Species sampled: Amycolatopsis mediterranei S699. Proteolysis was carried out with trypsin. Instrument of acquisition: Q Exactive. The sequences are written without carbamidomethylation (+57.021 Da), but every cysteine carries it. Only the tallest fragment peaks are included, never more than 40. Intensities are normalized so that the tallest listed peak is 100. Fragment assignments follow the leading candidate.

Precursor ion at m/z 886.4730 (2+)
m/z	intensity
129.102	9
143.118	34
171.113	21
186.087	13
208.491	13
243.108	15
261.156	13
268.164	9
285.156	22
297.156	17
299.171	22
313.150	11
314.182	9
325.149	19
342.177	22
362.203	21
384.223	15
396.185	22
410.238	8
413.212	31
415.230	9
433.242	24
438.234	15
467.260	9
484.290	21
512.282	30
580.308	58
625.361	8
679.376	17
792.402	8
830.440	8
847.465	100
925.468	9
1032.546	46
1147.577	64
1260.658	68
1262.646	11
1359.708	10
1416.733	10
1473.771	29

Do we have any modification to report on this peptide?
No.

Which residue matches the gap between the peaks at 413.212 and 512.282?
Between the peaks lies a gap of 99.070, matching valine (V), for which the residue mass is 99.068.

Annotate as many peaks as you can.
129.10 y1-H2O
143.12 a2
171.11 b2
186.09 int QG
243.11 int QGG
261.16 y2
268.16 int PAV
285.16 int VQG
297.16 int QPA
299.17 b3
342.18 int VQGG
362.20 y3
396.19 b5-NH3
413.21 b5
415.23 y4-H2O
433.24 y4
484.29 a6
512.28 b6
580.31 y5
625.36 b7
679.38 y6
830.44 y8-NH3
847.47 y8
925.47 b10
1032.55 y10
1147.58 y11
1260.66 y12
1416.73 y14
1473.77 y15

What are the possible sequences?
AVQGGVIDGQPAVFATNK
Posterior probability: 0.99

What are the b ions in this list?
b2, b3, b5, b6, b7 and b10.

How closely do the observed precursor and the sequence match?
The calculated m/z is 886.4705, so the error is +2.8 ppm.

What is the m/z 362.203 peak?
m/z 362.203: y3, the last 3 residues (TNK), charge 1+.

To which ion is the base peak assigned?
The identity of the m/z 847.465 peak is y8: the last 8 residues (PAVFATNK), charge 1+.